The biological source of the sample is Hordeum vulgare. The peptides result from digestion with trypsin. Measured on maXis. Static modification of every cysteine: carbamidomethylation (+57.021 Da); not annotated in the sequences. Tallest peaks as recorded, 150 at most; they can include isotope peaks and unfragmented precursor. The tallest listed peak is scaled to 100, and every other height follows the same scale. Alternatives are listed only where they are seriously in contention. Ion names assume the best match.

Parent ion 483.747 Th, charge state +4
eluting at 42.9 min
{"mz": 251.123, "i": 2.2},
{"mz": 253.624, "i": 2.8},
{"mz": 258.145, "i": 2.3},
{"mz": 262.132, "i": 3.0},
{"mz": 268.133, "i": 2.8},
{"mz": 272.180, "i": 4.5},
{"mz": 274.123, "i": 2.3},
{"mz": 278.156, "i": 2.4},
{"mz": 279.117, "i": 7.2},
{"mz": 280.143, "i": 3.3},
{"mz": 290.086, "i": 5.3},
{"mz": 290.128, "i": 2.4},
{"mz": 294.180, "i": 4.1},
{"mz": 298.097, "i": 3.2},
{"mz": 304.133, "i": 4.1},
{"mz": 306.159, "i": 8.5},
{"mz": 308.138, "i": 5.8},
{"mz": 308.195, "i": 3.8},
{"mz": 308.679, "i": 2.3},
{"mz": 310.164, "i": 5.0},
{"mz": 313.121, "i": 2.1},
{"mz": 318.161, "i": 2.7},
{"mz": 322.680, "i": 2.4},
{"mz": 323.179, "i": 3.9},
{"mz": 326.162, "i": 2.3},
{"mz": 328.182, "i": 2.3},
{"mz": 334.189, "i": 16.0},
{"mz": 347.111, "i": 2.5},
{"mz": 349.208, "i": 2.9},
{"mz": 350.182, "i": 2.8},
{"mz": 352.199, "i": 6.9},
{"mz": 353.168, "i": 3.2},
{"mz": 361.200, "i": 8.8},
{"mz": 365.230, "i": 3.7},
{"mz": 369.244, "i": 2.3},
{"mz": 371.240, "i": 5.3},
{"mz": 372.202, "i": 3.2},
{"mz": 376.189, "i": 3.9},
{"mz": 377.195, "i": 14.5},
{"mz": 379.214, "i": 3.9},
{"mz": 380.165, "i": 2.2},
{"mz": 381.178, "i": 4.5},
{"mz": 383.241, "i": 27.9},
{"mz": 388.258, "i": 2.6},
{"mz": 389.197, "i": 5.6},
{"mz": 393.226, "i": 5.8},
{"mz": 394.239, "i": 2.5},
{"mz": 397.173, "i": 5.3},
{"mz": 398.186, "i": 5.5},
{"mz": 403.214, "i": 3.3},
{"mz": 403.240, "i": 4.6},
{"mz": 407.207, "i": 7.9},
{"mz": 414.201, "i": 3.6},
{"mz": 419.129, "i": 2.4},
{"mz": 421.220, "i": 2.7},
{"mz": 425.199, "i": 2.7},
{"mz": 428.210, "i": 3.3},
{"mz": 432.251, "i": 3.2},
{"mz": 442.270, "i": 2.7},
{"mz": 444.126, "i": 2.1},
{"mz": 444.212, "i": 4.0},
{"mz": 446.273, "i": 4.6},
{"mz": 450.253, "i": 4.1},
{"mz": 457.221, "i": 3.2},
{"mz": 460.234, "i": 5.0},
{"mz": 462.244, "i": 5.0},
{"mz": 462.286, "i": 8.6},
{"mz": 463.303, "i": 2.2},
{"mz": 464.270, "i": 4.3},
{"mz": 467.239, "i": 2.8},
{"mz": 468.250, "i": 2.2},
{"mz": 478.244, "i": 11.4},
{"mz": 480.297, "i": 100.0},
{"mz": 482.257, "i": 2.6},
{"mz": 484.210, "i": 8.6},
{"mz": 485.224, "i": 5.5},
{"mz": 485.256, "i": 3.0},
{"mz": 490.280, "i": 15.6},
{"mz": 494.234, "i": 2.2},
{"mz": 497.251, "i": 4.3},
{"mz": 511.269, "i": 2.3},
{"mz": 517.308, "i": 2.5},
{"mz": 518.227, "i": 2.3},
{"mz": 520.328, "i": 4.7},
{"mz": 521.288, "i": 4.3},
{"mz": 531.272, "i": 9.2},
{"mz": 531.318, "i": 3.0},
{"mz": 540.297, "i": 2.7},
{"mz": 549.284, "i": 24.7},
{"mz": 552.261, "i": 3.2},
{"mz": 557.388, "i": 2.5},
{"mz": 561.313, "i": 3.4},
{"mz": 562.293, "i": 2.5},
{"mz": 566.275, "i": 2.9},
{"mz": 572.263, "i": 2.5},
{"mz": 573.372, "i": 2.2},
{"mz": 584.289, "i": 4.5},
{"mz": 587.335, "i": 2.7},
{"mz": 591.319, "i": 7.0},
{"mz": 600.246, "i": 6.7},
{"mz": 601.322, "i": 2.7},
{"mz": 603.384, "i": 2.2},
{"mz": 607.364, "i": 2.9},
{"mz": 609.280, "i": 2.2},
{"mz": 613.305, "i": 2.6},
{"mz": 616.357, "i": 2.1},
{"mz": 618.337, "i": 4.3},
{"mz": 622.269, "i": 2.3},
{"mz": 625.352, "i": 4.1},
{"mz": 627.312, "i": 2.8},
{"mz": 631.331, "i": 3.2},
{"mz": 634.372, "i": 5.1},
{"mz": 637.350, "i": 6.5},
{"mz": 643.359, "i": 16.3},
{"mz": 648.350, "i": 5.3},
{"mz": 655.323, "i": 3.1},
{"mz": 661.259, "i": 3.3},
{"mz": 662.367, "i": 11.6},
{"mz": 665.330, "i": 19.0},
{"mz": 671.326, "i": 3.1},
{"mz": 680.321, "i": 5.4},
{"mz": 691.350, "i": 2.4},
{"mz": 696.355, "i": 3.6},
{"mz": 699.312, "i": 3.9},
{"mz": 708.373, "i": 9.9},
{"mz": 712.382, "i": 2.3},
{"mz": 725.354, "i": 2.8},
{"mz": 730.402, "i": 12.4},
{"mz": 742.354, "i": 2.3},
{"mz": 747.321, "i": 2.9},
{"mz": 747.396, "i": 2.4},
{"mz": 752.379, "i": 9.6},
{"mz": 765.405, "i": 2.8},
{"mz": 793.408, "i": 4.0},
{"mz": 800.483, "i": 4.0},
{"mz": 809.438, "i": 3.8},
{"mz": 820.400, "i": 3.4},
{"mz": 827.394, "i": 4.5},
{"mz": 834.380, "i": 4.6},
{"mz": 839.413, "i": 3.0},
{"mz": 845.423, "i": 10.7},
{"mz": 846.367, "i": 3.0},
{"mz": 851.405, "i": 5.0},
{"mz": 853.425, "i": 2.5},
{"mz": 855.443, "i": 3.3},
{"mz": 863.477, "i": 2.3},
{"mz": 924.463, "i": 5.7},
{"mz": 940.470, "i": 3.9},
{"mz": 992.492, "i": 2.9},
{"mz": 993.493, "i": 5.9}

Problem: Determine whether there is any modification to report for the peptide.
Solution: No, nothing to report.

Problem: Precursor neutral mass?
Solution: Result 1930.959 Da; calc: (m/z − 1.00728) × 4.

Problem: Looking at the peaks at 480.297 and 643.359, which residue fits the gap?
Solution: The spacing of 163.062 matches tyrosine (Y), whose residue mass is 163.063.

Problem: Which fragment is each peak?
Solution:
- y3, 383.24
- y4, 480.30
- y5, 643.36
- y6, 730.40
- y7, 845.42
- y8, 992.49
- y12^3, 462.24
- b2, 279.12
- b8, 827.39
- b8^2, 414.20
- b9, 940.47
- y3-H2O, 365.23
- y4-H2O, 462.29
- y6-H2O, 712.38
- a2, 251.12
- int HAA, 280.14
- int MAT, 304.13
- int PHA, 306.16
- int PHV, 334.19
- int LFD, 376.19
- int PHAA, 377.20
- int HAAL, 393.23
- int YPH, 398.19
- int AALF, 403.24
- int ATPH, 407.21
- int PHAAL, 490.28
- int YPHV, 497.25
- int PHAALF, 637.35

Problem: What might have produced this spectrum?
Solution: FMATPHAALFDSYPHVK
ID confidence: 99%

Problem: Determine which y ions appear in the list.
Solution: y3, y4, y5, y6, y7, y8 and y12.

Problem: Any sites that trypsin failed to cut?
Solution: Missed sites: 0.